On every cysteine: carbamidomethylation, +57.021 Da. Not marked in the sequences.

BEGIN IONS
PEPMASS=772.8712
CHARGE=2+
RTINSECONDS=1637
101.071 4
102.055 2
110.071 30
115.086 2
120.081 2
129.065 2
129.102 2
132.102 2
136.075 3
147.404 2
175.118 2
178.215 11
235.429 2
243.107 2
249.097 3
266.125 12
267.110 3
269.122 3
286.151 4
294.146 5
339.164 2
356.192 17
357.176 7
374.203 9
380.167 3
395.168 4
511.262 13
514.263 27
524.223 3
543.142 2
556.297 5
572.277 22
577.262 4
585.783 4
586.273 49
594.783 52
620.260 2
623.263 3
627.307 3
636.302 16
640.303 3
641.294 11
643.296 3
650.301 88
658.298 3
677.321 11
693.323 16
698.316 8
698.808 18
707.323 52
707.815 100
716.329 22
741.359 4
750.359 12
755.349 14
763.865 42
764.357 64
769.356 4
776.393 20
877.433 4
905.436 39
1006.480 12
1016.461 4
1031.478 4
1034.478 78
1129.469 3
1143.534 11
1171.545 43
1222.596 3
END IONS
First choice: ERLDYVEEHQNL (prob. 0.99)
PTMs: none | Elemental formula: C66H101N19O24 | Precursor mass error: +0.8 ppm | Intensity explained: 69% | Bond coverage: 9 of 11 | Observed mass: 1543.728 Da
Ion assignments: 101.071 -> Imm-Q, 102.055 -> a1, 110.071 -> Imm-H, 132.102 -> y1, 136.075 -> Imm-Y, 243.107 -> int. QN, 249.097 -> int. EH-H2O, 266.125 -> int. HQ, 267.110 -> int. EH, 269.122 -> b2-NH3, 286.151 -> b2, 356.192 -> y3-H2O, 357.176 -> y3-NH3, 374.203 -> y3, 380.167 -> int. HQN, 395.168 -> int. EHQ, 511.262 -> y4, 514.263 -> b4, 577.262 -> b9-H2O²⁺, 586.273 -> b9²⁺, 640.303 -> y5, 641.294 -> b10-H2O²⁺, 650.301 -> b10²⁺, 677.321 -> b5, 698.316 -> b11-H2O²⁺, 698.808 -> b11-NH3²⁺, 707.323 -> b11²⁺, 763.865 -> precursor-H2O²⁺, 764.357 -> precursor-NH3²⁺, 776.393 -> b6, 877.433 -> a7, 905.436 -> b7, 1006.480 -> a8, 1016.461 -> b8-H2O, 1031.478 -> y8, 1034.478 -> b8, 1129.469 -> y9-NH3, 1143.534 -> a9, 1171.545 -> b9

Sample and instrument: The sample: run type: standard; material: synthetic tryptic peptide pool. Precursors were fragmented using HCD; instrument: Orbitrap Fusion ETD. No biological sample was used; the peptides were synthesised.